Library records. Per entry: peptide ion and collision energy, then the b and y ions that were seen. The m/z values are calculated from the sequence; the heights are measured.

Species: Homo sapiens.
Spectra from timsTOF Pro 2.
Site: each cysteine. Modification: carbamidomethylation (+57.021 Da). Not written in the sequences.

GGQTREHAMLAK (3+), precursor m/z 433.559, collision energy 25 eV
335.689 : 50% (y6^2), 383.683 : 100% (b7^2), 419.202 : 43% (b8^2), 484.722 : 57% (b9^2), 528.785 : 53% (y9^2)
533.312 : 56% (y5), 541.264 : 48% (b10^2), 629.300 : 32% (b6), 799.413 : 24% (y7), 837.396 : 30% (b8)
968.437 : 63% (b9)

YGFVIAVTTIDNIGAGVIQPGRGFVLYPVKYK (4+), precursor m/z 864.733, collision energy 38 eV
317.700 : 42% (y5^2), 368.160 : 76% (b3), 467.229 : 5% (b4), 537.340 : 35% (y4), 580.313 : 29% (b5)
634.392 : 23% (y5), 651.350 : 37% (b6), 685.403 : 7% (y11^2), 750.419 : 100% (b7), 762.440 : 46% (y13^2)
797.456 : 19% (y6), 826.470 : 39% (y14^2), 851.466 : 22% (b8), 883.012 : 38% (y15^2), 932.546 : 27% (y16^2)
952.514 : 15% (b9), 961.057 : 54% (y17^2), 996.575 : 35% (y18^2), 1025.086 : 99% (y19^2), 1065.598 : 25% (b10)
1081.628 : 44% (y20^2), 1138.649 : 36% (y21^2), 1180.625 : 6% (b11), 1196.163 : 23% (y22^2), 1213.698 : 17% (y10)
1252.705 : 41% (y23^2), 1294.668 : 24% (b12), 1303.229 : 21% (y24^2), 1464.773 : 37% (b14), 1535.810 : 26% (b15)

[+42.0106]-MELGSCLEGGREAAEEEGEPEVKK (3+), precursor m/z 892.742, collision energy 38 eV
303.101 : 45% (b2), 374.276 : 68% (y3), 416.185 : 13% (b3), 473.206 : 70% (b4), 560.238 : 48% (b5)
600.372 : 48% (y5), 722.844 : 53% (y13^2), 729.414 : 48% (y6), 786.436 : 36% (y7), 800.894 : 38% (y14^2)
833.353 : 32% (b7), 857.916 : 50% (y16^2), 915.478 : 79% (y8), 962.396 : 35% (b8), 978.979 : 39% (y18^2)
1044.521 : 41% (y9), 1058.994 : 78% (y19^2), 1102.510 : 29% (y20^2), 1131.021 : 100% (y21^2), 1173.563 : 44% (y10)
1187.563 : 56% (y22^2), 1232.540 : 5% (b11), 1244.600 : 65% (y11), 1252.084 : 48% (y23^2), 1361.582 : 30% (b12)

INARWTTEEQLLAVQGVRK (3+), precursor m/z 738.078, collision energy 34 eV
459.304 : 83% (y4), 492.322 : 100% (y9^2), 551.270 : 44% (b9^2), 587.362 : 54% (y5), 615.299 : 71% (b10^2)
620.872 : 76% (y11^2), 641.352 : 49% (b5), 671.841 : 54% (b11^2), 686.431 : 43% (y6), 728.383 : 79% (b12^2)
757.468 : 57% (y7), 870.552 : 40% (y8), 1033.561 : 34% (b18^2), 1101.532 : 41% (b9), 1229.591 : 11% (b10)
1342.675 : 49% (b11)

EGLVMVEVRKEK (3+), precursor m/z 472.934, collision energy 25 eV
394.735 : 29% (y6^2), 444.269 : 36% (y7^2), 509.789 : 100% (y8^2), 559.324 : 64% (y9^2), 560.352 : 27% (y4)
571.324 : 24% (b10^2), 615.866 : 27% (y10^2), 644.376 : 17% (y11^2), 659.420 : 20% (y5), 788.462 : 50% (y6)
887.531 : 21% (y7), 1018.571 : 18% (y8)

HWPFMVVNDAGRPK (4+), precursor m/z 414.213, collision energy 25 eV
324.146 : 73% (b2), 428.735 : 64% (y8^2), 528.325 : 100% (y5), 568.267 : 45% (b4), 643.352 : 66% (y6)
699.307 : 57% (b5), 757.395 : 53% (y7), 856.464 : 51% (y8), 897.444 : 25% (b7), 955.532 : 42% (y9)

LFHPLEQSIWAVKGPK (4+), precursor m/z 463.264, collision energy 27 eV
398.219 : 87% (b3), 495.271 : 53% (b4), 528.350 : 64% (y5), 599.388 : 56% (y6), 737.398 : 100% (b6)
785.467 : 66% (y7), 952.489 : 19% (b8)

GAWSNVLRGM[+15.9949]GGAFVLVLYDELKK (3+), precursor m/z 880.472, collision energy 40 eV
315.145 : 35% (b3), 454.758 : 74% (y7^2), 504.292 : 60% (y8^2), 516.220 : 61% (b5), 517.334 : 64% (y4)
560.834 : 17% (y9^2), 601.790 : 55% (b12^2), 610.368 : 22% (y10^2), 615.289 : 39% (b6), 632.361 : 47% (y5)
637.309 : 100% (b13^2), 710.843 : 78% (b14^2), 728.373 : 66% (b7), 760.377 : 71% (b15^2), 795.425 : 35% (y6)
816.919 : 56% (b16^2), 849.960 : 52% (y15^2), 866.454 : 45% (b17^2), 884.474 : 26% (b8), 908.509 : 34% (y7)
941.495 : 22% (b9), 1007.577 : 31% (y8), 1013.064 : 74% (y18^2), 1062.598 : 36% (y19^2), 1088.531 : 32% (b10)
1119.619 : 36% (y20^2), 1120.661 : 39% (y9), 1145.552 : 29% (b11), 1163.135 : 55% (y21^2), 1219.730 : 9% (y10)
1273.611 : 36% (b13), 1366.798 : 51% (y11), 1420.679 : 8% (b14), 1519.747 : 15% (b15)

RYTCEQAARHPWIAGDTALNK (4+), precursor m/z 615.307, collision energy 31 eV
261.156 : 49% (y2), 320.172 : 28% (b2), 355.650 : 67% (b5^2), 374.240 : 33% (y3), 419.679 : 29% (b6^2)
445.277 : 100% (y4), 546.325 : 40% (y5), 568.767 : 33% (b9^2), 581.250 : 13% (b4), 593.317 : 49% (y11^2)
637.296 : 77% (b10^2), 661.352 : 27% (y6), 710.293 : 34% (b5), 718.373 : 36% (y7), 739.897 : 30% (y13^2)
775.415 : 23% (y14^2), 778.862 : 35% (b12^2), 789.410 : 64% (y8), 810.934 : 63% (y15^2), 835.404 : 28% (b13^2)
838.351 : 35% (b6), 874.963 : 51% (y16^2), 899.434 : 23% (b15^2), 902.494 : 51% (y9), 980.425 : 44% (b8)
1007.471 : 60% (b17^2), 1042.990 : 34% (b18^2), 1088.573 : 52% (y10), 1136.527 : 20% (b9), 1185.626 : 20% (y11)

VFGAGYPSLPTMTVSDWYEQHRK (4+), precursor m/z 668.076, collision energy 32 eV
247.144 : 13% (b2), 304.166 : 38% (b3), 375.203 : 30% (b4), 432.224 : 20% (b5), 440.273 : 20% (y3)
523.762 : 38% (y7^2), 568.331 : 100% (y4), 595.287 : 58% (b6), 624.791 : 68% (y9^2), 674.326 : 22% (y10^2)
692.340 : 65% (b7), 697.374 : 36% (y5), 724.849 : 48% (y11^2), 779.372 : 50% (b8), 790.370 : 26% (y12^2)
840.894 : 70% (y13^2), 860.437 : 67% (y6), 889.420 : 97% (y14^2), 892.456 : 46% (b9), 945.962 : 32% (y15^2)
989.478 : 11% (y16^2), 989.509 : 23% (b10), 1038.004 : 47% (y17^2), 1046.517 : 22% (y7), 1119.536 : 8% (y18^2)
1161.544 : 9% (y8), 1248.576 : 15% (y9), 1347.644 : 13% (y10), 1448.692 : 16% (y11)

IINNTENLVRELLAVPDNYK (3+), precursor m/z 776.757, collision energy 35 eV
227.175 : 10% (b2), 310.176 : 3% (y2), 341.218 : 20% (b3), 368.187 : 14% (y6^2), 424.219 : 12% (y3)
455.261 : 5% (b4), 460.248 : 14% (y8^2), 539.246 : 10% (y4), 556.309 : 16% (b5), 584.328 : 13% (b10^2)
636.299 : 100% (y5), 648.849 : 68% (b11^2), 659.362 : 18% (y11^2), 685.352 : 4% (b6), 705.391 : 38% (b12^2)
708.896 : 33% (y12^2), 735.367 : 32% (y6), 761.933 : 9% (b13^2), 765.438 : 7% (y13^2), 797.452 : 17% (b14^2)
799.394 : 9% (b7), 806.404 : 85% (y7), 822.459 : 21% (y14^2), 846.986 : 3% (b15^2), 886.981 : 12% (y15^2)
912.479 : 12% (b8), 919.488 : 36% (y8), 937.505 : 22% (y16^2), 994.526 : 22% (y17^2), 1011.547 : 7% (b9)
1032.572 : 8% (y9), 1051.547 : 86% (y18^2), 1091.579 : 8% (b19^2), 1108.089 : 13% (y19^2), 1161.615 : 9% (y10)
1167.648 : 5% (b10), 1296.691 : 10% (b11), 1317.716 : 8% (y11), 1409.775 : 8% (b12), 1692.964 : 6% (b15)

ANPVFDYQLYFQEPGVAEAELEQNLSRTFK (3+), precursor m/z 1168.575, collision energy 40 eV
382.208 : 100% (b4), 529.277 : 57% (b5), 644.304 : 37% (b6), 718.381 : 75% (y12^2), 782.902 : 86% (y13^2)
807.367 : 68% (b7), 935.426 : 49% (b8), 1009.513 : 81% (y18^2), 1048.510 : 14% (b9), 1073.542 : 58% (y19^2)
1122.590 : 70% (y9), 1147.077 : 53% (y20^2), 1211.573 : 53% (b10), 1228.608 : 62% (y21^2), 1285.150 : 36% (y22^2)
1488.225 : 35% (y25^2), 1561.759 : 41% (y26^2)

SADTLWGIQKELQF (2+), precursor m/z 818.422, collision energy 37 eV
274.103 : 11% (b3), 294.145 : 55% (y2), 375.151 : 46% (b4), 407.229 : 15% (y3), 488.235 : 87% (b5)
536.271 : 13% (y4), 664.366 : 46% (y5), 674.314 : 100% (b6), 731.336 : 33% (b7), 792.425 : 72% (y6)
844.420 : 44% (b8), 905.509 : 19% (y7), 962.531 : 100% (y8), 972.479 : 24% (b9), 1100.573 : 18% (b10)
1148.610 : 79% (y9), 1229.616 : 30% (b11), 1261.694 : 13% (y10), 1342.700 : 51% (b12), 1362.742 : 3% (y11)
1470.759 : 7% (b13), 1477.769 : 1% (y12)

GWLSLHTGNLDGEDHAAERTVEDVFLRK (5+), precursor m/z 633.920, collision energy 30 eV
244.108 : 100% (b2), 282.187 : 94% (y4^2), 357.192 : 44% (b3), 444.224 : 30% (b4), 557.308 : 42% (b5)
563.366 : 58% (y4), 696.386 : 6% (y11^2), 731.904 : 40% (y12^2), 767.423 : 63% (y13^2), 795.415 : 80% (b7)
835.952 : 60% (y14^2), 906.504 : 22% (y7), 966.479 : 33% (b9), 1044.011 : 46% (y18^2)